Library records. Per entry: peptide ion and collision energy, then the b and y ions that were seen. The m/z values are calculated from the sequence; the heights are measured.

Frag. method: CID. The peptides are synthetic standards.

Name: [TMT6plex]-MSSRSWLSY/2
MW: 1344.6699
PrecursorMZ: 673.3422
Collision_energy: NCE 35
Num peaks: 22
269.113 10 y2
346.192 12 b4²⁺
361.211 11 b1
382.197 1 y3
389.708 11 b5²⁺
448.243 6 b2
449.725 2 y7²⁺
482.747 15 b6²⁺
493.241 2 y8²⁺
535.275 5 b3
539.289 42 b7²⁺
568.277 14 y4
582.805 100 b8²⁺
655.309 21 y5
691.376 5 b4
778.408 3 b5
811.410 2 y6
898.442 7 y7
964.487 5 b6
985.474 23 y8
1077.571 9 b7
1164.603 2 b8

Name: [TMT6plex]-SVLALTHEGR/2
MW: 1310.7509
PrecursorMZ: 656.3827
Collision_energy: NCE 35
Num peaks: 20
232.140 55 y2
317.202 48 b1
361.183 11 y3
416.271 57 b2
476.295 26 b7²⁺
498.242 32 y4
529.355 70 b3
540.816 74 b8²⁺
569.327 40 b9²⁺
599.290 52 y5
600.392 100 b4
712.374 54 y6
713.476 82 b5
783.411 72 y7
814.524 74 b6
896.495 85 y8
951.582 16 b7
995.563 52 y9
1080.625 70 b8
1137.646 28 b9

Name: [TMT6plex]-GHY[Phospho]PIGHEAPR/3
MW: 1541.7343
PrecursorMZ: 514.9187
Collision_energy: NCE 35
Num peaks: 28
175.119 14 y1
212.629 1 b2²⁺
272.172 9 y2
287.192 9 b1
305.159 25 y5²⁺
333.670 48 y6²⁺
334.144 56 b3²⁺
343.209 38 y3
382.670 15 b4²⁺
390.212 5 y7²⁺
424.251 31 b2
439.212 100 b5²⁺
467.723 27 b6²⁺
472.251 54 y4
536.252 15 b7²⁺
560.253 20 y9²⁺
600.774 39 b8²⁺
609.310 22 y5
628.782 7 y10²⁺
636.292 28 b9²⁺
666.332 85 y6
667.280 94 b3
684.819 6 b10²⁺
764.333 2 b4
779.416 4 y7
876.469 11 y8
877.417 43 b5
934.439 9 b6

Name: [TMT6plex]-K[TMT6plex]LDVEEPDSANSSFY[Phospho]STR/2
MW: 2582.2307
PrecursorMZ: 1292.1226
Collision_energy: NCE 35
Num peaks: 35
587.428 17 b1
606.228 2 y4
700.512 9 b2
753.297 2 y5
771.924 2 b10²⁺
815.539 100 b3
840.329 4 y6
872.462 2 b12²⁺
884.857 1 y15²⁺
914.608 16 b4
915.978 8 b13²⁺
927.361 9 y7
989.512 2 b14²⁺
998.912 1 y17²⁺
1041.404 8 y8
1043.650 40 b5
1111.027 3 b15²⁺
1112.441 5 y9
1154.543 3 b16²⁺
1172.693 67 b6
1199.473 78 y10
1205.067 6 b17²⁺
1269.745 3 b7
1314.500 12 y11
1384.772 87 b8
1411.553 40 y12
1471.804 3 b9
1540.595 1 y13
1542.842 5 b10
1656.885 8 b11
1743.917 2 b12
1768.706 30 y15
1883.733 3 y16
1978.017 1 b14
1996.817 3 y17

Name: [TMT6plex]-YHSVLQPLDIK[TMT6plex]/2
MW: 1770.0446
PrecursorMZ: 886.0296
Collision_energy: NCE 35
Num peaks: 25
376.276 32 y1
393.234 13 b1
415.242 2 b5²⁺
471.795 2 y6²⁺
489.360 86 y2
530.292 15 b2
604.387 11 y3
617.324 20 b3
641.853 2 b9²⁺
689.916 10 y10²⁺
698.395 16 b10²⁺
716.393 29 b4
717.471 10 y4
814.524 100 y5
829.477 38 b5
942.582 13 y6
957.536 69 b6
1054.588 3 b7
1055.666 33 y7
1154.735 15 y8
1167.672 11 b8
1241.767 26 y9
1282.699 54 b9
1378.826 12 y10
1395.783 10 b10

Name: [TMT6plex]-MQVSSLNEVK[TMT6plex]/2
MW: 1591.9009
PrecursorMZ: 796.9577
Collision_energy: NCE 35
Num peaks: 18
361.211 30 b1
376.276 61 y1
475.344 49 y2
489.269 71 b2
588.338 50 b3
604.387 18 y3
675.370 30 b4
718.430 49 y4
762.402 24 b5
831.514 22 y5
875.486 25 b6
918.546 36 y6
989.529 23 b7
1005.578 100 y7
1104.646 45 y8
1118.571 72 b8
1217.640 58 b9
1232.705 40 y9

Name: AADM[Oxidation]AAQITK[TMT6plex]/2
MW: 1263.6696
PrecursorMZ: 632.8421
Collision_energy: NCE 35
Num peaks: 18
258.108 1 b3
376.276 48 y1
405.144 6 b4
430.774 2 y6²⁺
476.181 17 b5
477.323 100 y2
504.291 14 y7²⁺
547.218 25 b6
561.805 36 y8²⁺
590.407 65 y3
597.323 13 y9²⁺
675.277 20 b7
718.466 43 y4
788.361 58 b8
789.503 48 y5
860.540 10 y6
889.408 19 b9
1007.576 1 y7

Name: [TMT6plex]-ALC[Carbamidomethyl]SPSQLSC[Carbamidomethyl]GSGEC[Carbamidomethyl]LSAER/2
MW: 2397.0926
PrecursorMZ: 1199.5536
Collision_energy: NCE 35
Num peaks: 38
375.199 4 y3
414.291 58 b2
462.231 16 y4
574.322 92 b3
575.315 55 y5
656.766 4 y12²⁺
661.354 93 b4
713.308 1 y13²⁺
735.345 60 y6
758.407 3 b5
777.338 3 y14²⁺
845.439 19 b6
864.388 12 y7
869.380 11 y16²⁺
912.896 5 y17²⁺
921.409 37 y8
973.497 86 b7
992.911 4 y18²⁺
1008.441 19 y9
1049.453 16 y19²⁺
1065.463 66 y10
1086.582 100 b8
1173.614 52 b9
1225.494 40 y11
1312.526 100 y12
1333.644 15 b10
1390.666 11 b11
1425.610 41 y13
1477.698 11 b12
1534.719 4 b13
1553.668 14 y14
1640.700 10 y15
1663.762 27 b14
1737.753 59 y16
1823.792 3 b15
1824.785 36 y17
1936.876 3 b16
1984.816 12 y18

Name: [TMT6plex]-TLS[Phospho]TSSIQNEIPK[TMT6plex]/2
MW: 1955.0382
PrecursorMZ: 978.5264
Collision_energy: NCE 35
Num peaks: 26
331.218 5 b1
376.276 27 y1
444.302 6 b2
473.328 100 y2
586.413 13 y3
611.300 3 b3
673.380 3 y10²⁺
712.348 2 b4
715.455 12 y4
756.879 5 y11²⁺
799.380 5 b5
813.421 4 y12²⁺
829.498 28 y5
886.412 12 b6
957.557 17 y6
1070.641 5 y7
1127.555 6 b8
1157.673 8 y8
1241.598 4 b9
1244.705 9 y9
1345.752 11 y10
1370.640 10 b10
1483.724 33 b11
1512.751 1 y11
1580.777 8 b12
1625.835 2 y12

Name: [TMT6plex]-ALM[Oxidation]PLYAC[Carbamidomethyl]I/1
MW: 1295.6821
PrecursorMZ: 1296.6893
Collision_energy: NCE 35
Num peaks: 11
414.291 14 b2
526.233 1 y4
561.327 51 b3
658.380 2 b4
736.370 34 y6
771.464 36 b5
883.405 9 y7
934.527 79 b6
996.489 3 y8
1005.564 100 b7
1165.595 61 b8